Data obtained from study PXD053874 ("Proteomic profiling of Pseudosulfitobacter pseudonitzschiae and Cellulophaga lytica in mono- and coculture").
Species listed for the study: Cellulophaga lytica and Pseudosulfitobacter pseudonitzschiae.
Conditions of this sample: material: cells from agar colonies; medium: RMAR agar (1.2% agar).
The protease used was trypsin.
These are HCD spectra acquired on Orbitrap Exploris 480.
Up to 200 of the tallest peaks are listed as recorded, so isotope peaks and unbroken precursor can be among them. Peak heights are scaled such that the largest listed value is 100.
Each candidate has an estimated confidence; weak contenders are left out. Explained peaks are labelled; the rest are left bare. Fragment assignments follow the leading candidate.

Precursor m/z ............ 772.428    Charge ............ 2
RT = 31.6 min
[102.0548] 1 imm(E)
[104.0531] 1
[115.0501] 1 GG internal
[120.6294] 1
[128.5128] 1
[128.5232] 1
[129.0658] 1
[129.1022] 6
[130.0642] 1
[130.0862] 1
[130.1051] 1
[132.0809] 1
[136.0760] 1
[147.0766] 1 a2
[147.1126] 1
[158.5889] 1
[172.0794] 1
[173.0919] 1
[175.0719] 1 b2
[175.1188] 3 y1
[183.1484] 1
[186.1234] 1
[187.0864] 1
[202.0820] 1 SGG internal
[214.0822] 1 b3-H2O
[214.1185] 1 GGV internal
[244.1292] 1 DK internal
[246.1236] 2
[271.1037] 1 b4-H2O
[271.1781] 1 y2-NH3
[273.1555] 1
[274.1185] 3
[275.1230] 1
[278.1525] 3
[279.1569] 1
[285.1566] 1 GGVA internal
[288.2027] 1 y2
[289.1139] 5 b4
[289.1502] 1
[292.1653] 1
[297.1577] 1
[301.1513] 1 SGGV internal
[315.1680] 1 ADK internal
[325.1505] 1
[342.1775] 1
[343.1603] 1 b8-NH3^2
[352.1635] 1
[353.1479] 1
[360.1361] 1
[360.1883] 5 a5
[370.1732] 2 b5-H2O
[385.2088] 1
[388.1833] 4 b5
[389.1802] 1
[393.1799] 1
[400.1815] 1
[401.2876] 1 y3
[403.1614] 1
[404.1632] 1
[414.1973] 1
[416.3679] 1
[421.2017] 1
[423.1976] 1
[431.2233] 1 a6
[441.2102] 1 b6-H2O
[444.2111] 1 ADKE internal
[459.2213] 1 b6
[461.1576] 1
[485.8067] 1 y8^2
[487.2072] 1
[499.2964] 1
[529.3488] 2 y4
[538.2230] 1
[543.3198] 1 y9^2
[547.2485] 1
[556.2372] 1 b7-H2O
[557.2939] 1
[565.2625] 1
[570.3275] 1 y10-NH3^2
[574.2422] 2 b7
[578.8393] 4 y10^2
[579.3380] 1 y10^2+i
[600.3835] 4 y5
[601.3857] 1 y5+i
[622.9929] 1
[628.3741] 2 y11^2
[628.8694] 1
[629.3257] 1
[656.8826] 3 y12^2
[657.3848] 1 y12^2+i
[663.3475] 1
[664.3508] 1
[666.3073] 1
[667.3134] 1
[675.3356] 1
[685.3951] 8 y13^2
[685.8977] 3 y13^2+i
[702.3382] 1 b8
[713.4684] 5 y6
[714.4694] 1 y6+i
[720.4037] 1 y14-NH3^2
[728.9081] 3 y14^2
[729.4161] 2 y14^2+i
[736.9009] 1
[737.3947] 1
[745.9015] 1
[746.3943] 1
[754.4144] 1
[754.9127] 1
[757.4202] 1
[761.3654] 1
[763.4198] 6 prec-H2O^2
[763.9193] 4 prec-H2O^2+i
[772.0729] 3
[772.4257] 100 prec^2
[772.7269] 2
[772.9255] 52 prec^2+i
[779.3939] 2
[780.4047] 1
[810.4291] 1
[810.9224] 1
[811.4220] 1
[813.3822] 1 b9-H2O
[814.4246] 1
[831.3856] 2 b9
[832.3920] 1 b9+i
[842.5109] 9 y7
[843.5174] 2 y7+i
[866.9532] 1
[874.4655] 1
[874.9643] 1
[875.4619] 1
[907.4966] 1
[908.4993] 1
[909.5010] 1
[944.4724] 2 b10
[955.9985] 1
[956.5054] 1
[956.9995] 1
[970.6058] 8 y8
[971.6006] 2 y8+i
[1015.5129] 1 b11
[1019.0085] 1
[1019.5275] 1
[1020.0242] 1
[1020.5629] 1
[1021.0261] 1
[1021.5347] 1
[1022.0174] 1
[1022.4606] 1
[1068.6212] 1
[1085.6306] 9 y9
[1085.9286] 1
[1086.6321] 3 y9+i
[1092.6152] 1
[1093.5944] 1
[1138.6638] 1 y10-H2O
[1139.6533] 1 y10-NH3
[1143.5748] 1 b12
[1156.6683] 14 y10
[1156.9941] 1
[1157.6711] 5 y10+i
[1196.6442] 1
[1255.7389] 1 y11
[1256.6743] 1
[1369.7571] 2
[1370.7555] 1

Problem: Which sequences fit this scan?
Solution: SSGGVADKELAQLLR
How sure: very strong
Next best: none
Likely co-fragmented peptide: SWEYKEQAAEALKLTATDMK (3+), giving 147.11 = y1; 274.12 = b2; 278.15 = y2; 393.18 = y3; 403.16 = b3; 565.26 = y5; 779.39 = y7; 907.50 = y8; 1022.46 = b8